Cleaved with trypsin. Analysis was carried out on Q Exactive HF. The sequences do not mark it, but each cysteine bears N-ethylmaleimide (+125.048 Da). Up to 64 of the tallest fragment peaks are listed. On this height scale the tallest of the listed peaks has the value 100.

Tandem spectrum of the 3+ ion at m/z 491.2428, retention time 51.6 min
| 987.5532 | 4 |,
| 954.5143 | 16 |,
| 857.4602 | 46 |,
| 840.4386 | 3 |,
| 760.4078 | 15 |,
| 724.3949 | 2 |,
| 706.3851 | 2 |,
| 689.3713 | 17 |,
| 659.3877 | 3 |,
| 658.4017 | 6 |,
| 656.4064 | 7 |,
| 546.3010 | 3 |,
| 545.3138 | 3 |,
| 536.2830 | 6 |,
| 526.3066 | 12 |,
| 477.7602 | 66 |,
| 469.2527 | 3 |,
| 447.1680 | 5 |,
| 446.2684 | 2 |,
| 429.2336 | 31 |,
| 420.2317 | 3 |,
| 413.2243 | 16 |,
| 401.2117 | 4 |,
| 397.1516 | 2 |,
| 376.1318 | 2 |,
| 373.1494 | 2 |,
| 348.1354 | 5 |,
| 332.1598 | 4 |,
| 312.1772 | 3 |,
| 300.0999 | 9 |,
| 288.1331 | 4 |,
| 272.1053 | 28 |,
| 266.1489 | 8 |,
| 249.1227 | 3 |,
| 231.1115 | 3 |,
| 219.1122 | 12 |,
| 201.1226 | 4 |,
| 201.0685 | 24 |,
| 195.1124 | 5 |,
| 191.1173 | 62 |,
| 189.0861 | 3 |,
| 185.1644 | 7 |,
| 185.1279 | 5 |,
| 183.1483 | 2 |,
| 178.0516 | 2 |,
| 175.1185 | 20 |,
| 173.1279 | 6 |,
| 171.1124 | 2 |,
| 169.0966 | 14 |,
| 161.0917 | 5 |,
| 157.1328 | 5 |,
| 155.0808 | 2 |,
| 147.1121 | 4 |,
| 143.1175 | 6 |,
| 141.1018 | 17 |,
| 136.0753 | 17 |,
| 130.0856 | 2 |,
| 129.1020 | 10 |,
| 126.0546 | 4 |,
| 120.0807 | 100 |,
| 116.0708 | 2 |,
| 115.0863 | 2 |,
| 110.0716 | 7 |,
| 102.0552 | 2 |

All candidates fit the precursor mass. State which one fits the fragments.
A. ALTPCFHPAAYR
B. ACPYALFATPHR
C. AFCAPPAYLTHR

Candidate C.

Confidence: 0.99
Peak labels:
* 120.08 = F immonium
* 477.76 = y8^2+
* 191.12 = a2
* 857.46 = y7
* 429.23 = y7^2+
* 272.11 = int. CA-CO
* 175.12 = y1
* 141.10 = int. AP-CO
* 689.37 = y5
* 136.08 = Y immonium
* 954.51 = y8
* 413.22 = y3
* 760.41 = y6
* 169.10 = int. AP
* 526.31 = y4
* 219.11 = b2
* 300.10 = int. CA
* 266.15 = int. APP
* 110.07 = H immonium
* 447.17 = b3
* 348.14 = int. FC-CO
* 195.11 = int. PP
* 332.16 = int. PAY
* 312.18 = y2
* 420.23 = y7-H2O^2+
* 840.44 = y7-NH3
* 376.13 = int. FC
* 397.15 = int. CAP